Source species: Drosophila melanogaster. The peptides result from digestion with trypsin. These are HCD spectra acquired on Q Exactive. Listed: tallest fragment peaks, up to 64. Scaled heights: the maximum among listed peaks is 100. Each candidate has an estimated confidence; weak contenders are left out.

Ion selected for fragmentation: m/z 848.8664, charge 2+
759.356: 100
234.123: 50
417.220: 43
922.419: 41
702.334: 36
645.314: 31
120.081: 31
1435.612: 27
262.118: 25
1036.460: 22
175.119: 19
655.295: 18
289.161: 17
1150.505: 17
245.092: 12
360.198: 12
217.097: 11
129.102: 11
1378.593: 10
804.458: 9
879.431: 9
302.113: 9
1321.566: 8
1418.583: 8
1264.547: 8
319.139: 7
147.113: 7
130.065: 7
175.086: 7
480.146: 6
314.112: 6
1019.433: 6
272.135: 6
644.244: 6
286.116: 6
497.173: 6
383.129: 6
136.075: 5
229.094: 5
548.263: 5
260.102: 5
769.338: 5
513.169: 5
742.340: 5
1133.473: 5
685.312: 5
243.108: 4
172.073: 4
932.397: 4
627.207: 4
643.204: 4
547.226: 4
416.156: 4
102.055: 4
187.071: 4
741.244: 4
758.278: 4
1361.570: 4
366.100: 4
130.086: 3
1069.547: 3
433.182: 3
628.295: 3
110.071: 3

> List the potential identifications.
NFGGGNNNYGGPMGANR
ID confidence: 99%

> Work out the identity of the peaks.
ion	m/z
F immonium	120.081
Y immonium	136.075
GN internal	172.073
y1	175.119
NN internal	229.094
a2	234.123
GAN internal	243.108
b2-NH3	245.092
b2	262.118
y2-NH3	272.135
GNN internal	286.116
y2	289.161
b3-NH3	302.113
b3	319.139
y3	360.198
b5-NH3	416.156
y4	417.220
b5	433.182
b6	547.226
y5	548.263
b7-NH3	644.244
y6	645.314
y7-NH3	685.312
y7	702.334
b8-NH3	758.278
y8	759.356
y9	922.419
y10-NH3	1019.433
y10	1036.460
y11-NH3	1133.473
y11	1150.505
y12	1264.547
y13	1321.566
y14-NH3	1361.570
y14	1378.593
y15-NH3	1418.583
y15	1435.612